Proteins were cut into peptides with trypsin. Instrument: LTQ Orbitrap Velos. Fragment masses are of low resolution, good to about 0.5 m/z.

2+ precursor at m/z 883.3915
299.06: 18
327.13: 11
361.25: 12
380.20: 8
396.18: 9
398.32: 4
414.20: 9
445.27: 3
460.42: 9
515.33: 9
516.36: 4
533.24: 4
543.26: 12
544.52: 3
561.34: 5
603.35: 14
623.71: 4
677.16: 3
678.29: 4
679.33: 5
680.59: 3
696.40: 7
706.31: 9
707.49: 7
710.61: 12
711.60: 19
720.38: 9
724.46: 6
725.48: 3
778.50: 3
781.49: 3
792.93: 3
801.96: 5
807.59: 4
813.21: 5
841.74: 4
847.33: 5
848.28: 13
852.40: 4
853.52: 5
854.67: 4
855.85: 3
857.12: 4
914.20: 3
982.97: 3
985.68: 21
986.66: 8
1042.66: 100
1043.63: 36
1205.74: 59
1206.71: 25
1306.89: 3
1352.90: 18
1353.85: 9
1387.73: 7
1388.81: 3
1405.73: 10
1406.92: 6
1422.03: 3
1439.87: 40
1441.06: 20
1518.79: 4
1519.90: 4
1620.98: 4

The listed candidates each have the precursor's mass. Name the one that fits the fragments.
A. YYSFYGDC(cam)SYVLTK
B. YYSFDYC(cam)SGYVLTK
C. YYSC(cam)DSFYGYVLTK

(A)
b and y ions matched to peaks: 21 for A, 17 for B and 14 for C.

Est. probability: 0.99
Ion assignments:
ion	m/z
y3+	361.25
y4+	460.42
y5+	623.71
y6+	710.61
y8+	985.68
y9+	1042.66
y10+	1205.74
y10++	603.35
y11+	1352.90
y11++	677.16
y12+	1439.87
y12++	720.38
b2+	327.13
b3+	414.20
b4+	561.34
b5+	724.46
b6+	781.49
b10+	1306.89
b11+	1405.73
b12+	1518.79
y7-NH3+	853.52
y12-H2O++	711.60
b3-H2O+	396.18
b4-H2O+	543.26
b5-H2O+	706.31
b11-H2O+	1387.73
a2+	299.06
a5+	696.40
b5+ isotope	725.48
y8+ isotope	986.66
y9+ isotope	1043.63
y10+ isotope	1206.71
y11+ isotope	1353.85
b11-H2O+ isotope	1388.81
b11+ isotope	1406.92
y12+ isotope	1441.06
b12+ isotope	1519.90